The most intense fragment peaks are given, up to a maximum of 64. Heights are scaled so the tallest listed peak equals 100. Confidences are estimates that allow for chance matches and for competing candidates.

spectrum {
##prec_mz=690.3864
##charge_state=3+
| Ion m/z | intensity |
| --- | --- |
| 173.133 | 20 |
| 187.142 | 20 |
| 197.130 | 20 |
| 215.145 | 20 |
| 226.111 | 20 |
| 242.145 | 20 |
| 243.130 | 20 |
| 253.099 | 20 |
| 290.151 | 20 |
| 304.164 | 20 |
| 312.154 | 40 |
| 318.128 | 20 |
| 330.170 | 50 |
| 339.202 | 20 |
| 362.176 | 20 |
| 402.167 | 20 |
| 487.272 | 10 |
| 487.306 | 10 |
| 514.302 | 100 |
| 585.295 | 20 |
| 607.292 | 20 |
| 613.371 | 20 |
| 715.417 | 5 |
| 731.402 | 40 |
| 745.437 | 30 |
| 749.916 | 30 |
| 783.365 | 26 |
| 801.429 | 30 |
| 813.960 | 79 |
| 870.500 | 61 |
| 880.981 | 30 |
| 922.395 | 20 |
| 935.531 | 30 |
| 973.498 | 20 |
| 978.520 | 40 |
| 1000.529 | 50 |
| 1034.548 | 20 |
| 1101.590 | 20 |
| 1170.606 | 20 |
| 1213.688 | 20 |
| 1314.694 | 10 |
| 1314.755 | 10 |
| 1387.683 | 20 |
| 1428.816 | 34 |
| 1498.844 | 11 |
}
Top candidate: LSEIQALTLTEEKVPLER [secure]
Modifications: none; Theoretical neutral mass: 2068.1416 Da; Error: -2.0 ppm; Share of listed intensity explained: 40%; Bonds covered: 10 of 17; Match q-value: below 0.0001
Annotation: {"y2+": 304.164, "b3-H2O+": 312.154, "b3+": 330.170, "y4+": 514.302, "y5+": 613.371, "y13++": 749.916, "y14++": 813.960, "y7+": 870.500, "y17++": 978.520, "y10+": 1213.688, "y11+": 1314.755, "y13+": 1498.844}

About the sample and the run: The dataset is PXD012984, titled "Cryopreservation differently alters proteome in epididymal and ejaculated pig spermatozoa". The material is from Sus scrofa domesticus. Digestion: trypsin. Source instrument: TripleTOF 5600.